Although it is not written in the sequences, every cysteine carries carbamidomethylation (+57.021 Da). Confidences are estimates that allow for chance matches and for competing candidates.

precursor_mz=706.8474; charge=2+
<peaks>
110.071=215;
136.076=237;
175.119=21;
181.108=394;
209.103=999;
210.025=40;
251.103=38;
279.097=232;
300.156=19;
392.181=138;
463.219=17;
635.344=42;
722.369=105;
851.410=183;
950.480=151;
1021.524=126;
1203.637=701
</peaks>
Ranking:
#1 YDLAVESPEYVK: confident
Elemental formula: C65H97N13O22
Calculated mass: 1411.6871 Da
Bonds covered: 6 of 11
Source protein: UPF0313 protein PP_4872 (PP_4872, Q88DF3)
Protein positions: 497-508
Neutral mass: 1411.680 Da
Order taken from the database: Y1-D2, P8-K12
Explained peaks: y5 at 635.344, y6 at 722.369, y7 at 851.410, y8 at 950.480, y9 at 1021.524, b2 at 279.097, b3 at 392.181, b4 at 463.219, a2 at 251.103, internal DLA at 300.156, imm(Y) at 136.076

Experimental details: Sample source (organism): Pseudomonas putida KT2440. Conditions of this sample: strain: PaW85 (KT2440 isogenic); material: whole cells; genotype: truA deletion; medium: M9 glucose + casamino acids; time: mid-log phase. Digestion enzyme: trypsin. The mass spectrometer was LTQ Orbitrap XL.